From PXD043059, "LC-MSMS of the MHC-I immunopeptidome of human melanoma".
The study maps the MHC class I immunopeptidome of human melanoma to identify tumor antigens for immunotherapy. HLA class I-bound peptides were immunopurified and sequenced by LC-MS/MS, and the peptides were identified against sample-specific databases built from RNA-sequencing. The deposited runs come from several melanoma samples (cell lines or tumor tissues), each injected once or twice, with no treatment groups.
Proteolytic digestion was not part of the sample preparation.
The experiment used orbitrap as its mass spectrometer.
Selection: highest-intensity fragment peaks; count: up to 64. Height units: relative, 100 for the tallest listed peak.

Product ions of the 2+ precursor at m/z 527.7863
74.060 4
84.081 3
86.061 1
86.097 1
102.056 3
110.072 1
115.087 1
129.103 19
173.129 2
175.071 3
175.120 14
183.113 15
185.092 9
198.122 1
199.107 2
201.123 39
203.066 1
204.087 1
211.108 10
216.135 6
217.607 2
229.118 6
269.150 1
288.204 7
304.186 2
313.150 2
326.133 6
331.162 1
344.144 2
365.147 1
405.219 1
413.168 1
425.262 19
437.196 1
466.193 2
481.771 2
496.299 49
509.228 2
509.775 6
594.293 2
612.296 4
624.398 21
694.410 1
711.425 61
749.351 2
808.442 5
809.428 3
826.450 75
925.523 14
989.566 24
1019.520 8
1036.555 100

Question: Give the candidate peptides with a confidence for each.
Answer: EVDSKAHLR - 99%

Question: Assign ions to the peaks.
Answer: K-NH3 immonium = 84.08; L/I immonium = 86.10; a1 = 102.06; H immonium = 110.07; internal-DS-CO = 175.07; y1 = 175.12; internal-SK-H2O = 198.12; a2 = 201.12; internal-DS = 203.07; b2-H2O = 211.11; internal-SK = 216.14; b2 = 229.12; y2 = 288.20; y5-NH3²⁺ = 304.19; internal-DSK-H2O = 313.15; b3-H2O = 326.13; internal-DSK = 331.16; b3 = 344.14; y7-NH3²⁺ = 405.22; b4-H2O = 413.17; y3 = 425.26; y4 = 496.30; b6-H2O = 612.30; y5 = 624.40; y6 = 711.43; b7-H2O = 749.35; y7-H2O = 808.44; y7-NH3 = 809.43; y7 = 826.45; y8 = 925.52

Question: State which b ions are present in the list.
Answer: b2 and b3.

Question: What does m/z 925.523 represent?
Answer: m/z 925.523, ion y8, the last 8 residues (VDSKAHLR), charge 1+.